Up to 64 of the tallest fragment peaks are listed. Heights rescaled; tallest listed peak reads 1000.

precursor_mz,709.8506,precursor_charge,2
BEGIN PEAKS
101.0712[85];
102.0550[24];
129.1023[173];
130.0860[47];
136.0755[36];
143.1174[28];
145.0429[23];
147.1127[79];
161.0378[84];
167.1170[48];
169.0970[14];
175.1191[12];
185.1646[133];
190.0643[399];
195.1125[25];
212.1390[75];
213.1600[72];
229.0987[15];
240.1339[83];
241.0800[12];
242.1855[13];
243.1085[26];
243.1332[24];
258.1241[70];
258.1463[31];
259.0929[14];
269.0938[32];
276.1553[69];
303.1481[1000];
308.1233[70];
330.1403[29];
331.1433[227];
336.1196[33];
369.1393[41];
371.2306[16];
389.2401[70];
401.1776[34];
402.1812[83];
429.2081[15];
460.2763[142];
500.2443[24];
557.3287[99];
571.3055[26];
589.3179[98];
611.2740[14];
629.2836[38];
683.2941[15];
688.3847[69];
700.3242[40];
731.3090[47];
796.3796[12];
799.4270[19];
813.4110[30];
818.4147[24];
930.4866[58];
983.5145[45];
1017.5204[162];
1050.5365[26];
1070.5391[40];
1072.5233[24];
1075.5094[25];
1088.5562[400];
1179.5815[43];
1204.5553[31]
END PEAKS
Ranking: {"[+57.0215]-C[+57.0215]IASNQVEALEK": 0.55}
Identified fragments:
BEGIN PEAKS
101.0712[85] immonium Q;
102.0550[24] immonium E;
129.1023[173] y1-H2O;
130.0860[47] y1-NH3;
136.0755[36] n/a;
143.1174[28] n/a;
145.0429[23] n/a;
147.1127[79] y1;
161.0378[84] n/a;
167.1170[48] n/a;
169.0970[14] n/a;
175.1191[12] n/a;
185.1646[133] n/a;
190.0643[399] a1;
195.1125[25] n/a;
212.1390[75] n/a;
213.1600[72] n/a;
229.0987[15] n/a;
240.1339[83] n/a;
241.0800[12] n/a;
242.1855[13] n/a;
243.1085[26] int. NQ;
243.1332[24] int. LE;
258.1241[70] n/a;
258.1463[31] y2-H2O;
259.0929[14] n/a;
269.0938[32] n/a;
276.1553[69] y2;
303.1481[1000] a2;
308.1233[70] n/a;
330.1403[29] int. SNQ;
331.1433[227] b2;
336.1196[33] n/a;
369.1393[41] n/a;
371.2306[16] y3-H2O;
389.2401[70] y3;
401.1776[34] int. ASNQ;
402.1812[83] b3;
429.2081[15] int. SNQV;
460.2763[142] y4;
500.2443[24] n/a;
557.3287[99] n/a;
571.3055[26] y5-H2O;
589.3179[98] y5;
611.2740[14] n/a;
629.2836[38] n/a;
683.2941[15] n/a;
688.3847[69] y6;
700.3242[40] n/a;
731.3090[47] b6;
796.3796[12] n/a;
799.4270[19] n/a;
813.4110[30] n/a;
818.4147[24] n/a;
930.4866[58] y8;
983.5145[45] n/a;
1017.5204[162] y9;
1050.5365[26] n/a;
1070.5391[40] y10-H2O;
1072.5233[24] n/a;
1075.5094[25] n/a;
1088.5562[400] y10;
1179.5815[43] n/a;
1204.5553[31] n/a
END PEAKS

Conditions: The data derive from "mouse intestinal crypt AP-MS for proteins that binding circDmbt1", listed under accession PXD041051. The material is from Mus musculus. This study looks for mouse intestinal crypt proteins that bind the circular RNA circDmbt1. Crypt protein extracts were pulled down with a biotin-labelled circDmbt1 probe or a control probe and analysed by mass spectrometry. Recorded for this sample: material: intestinal crypt protein extract; treatment: circDmbt1 RNA probe pull-down; extract: biotin RNA probe pull-down eluate. The proteins underwent trypsin digestion. Setup: Q Exactive, HCD.